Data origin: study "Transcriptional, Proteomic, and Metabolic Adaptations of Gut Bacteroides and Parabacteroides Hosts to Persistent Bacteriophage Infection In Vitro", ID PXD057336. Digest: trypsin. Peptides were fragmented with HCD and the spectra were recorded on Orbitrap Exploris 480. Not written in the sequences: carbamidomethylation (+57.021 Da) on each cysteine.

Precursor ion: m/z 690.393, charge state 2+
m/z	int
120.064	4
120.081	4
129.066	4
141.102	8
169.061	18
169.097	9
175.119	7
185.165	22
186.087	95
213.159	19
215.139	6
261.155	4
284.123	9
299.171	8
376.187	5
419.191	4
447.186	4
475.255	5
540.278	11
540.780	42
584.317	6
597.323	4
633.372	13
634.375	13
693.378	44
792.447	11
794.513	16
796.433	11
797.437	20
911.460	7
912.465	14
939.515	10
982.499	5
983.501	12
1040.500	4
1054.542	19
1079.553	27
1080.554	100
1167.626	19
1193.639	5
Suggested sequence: VIIDFVPNHVAR
Probability correct: 0.99
Mods: none
Formula: C64H102N18O16
Calculated mass: 1378.7721 Da
Bond coverage: 6 of 11
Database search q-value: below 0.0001
Observed mass: 1378.771 Da
Order not fixed by the main ion series: V1-I2, P7-A11
Peak labels: y6 693.378; a2 185.165; y9 1054.542; b2 213.159; y10 1167.626; y7 792.447; y8 939.515; y1 175.119; y10++ 584.317; int(IDF) 376.187; int(IDFV) 475.255; immonium F 120.081
Likely co-fragmented peptide: GQIPADYPYVVR (2+, m/z 689.36): b2 186.087; b3 299.171; y5 633.372; y6 796.433; y7 911.460; y8 982.499; y9 1079.553